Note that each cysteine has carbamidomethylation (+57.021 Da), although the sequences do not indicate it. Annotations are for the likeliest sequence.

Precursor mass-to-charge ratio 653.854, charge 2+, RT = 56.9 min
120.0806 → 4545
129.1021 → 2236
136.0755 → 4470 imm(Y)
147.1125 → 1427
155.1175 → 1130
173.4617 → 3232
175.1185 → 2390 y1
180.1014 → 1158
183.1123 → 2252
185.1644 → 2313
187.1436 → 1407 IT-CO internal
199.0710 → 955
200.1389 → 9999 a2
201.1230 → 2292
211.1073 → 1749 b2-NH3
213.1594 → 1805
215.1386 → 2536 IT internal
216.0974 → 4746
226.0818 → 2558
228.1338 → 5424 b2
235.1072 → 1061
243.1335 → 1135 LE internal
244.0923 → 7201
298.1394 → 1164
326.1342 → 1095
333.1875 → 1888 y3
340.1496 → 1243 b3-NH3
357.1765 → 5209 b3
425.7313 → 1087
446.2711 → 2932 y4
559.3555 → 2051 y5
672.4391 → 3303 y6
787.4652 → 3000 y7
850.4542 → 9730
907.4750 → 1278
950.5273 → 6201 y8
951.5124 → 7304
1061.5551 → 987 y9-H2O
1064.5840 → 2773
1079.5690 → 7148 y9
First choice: NLEYDLIITGR (almost certain)
Modified residues: none | Elemental formula: C58H95N15O19 | Calculated mass: 1305.6929 Da | Matched intensity: 50% | Backbone bonds with an ion: 8 of 10 | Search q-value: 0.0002 | Precursor neutral mass: 1305.693 Da | Order not shown by the fragments: N1-L2, T9-G10

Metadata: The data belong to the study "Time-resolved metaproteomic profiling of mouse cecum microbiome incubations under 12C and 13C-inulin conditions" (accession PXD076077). Protease: trypsin. MS2 spectra: HCD, acquired on Orbitrap Fusion.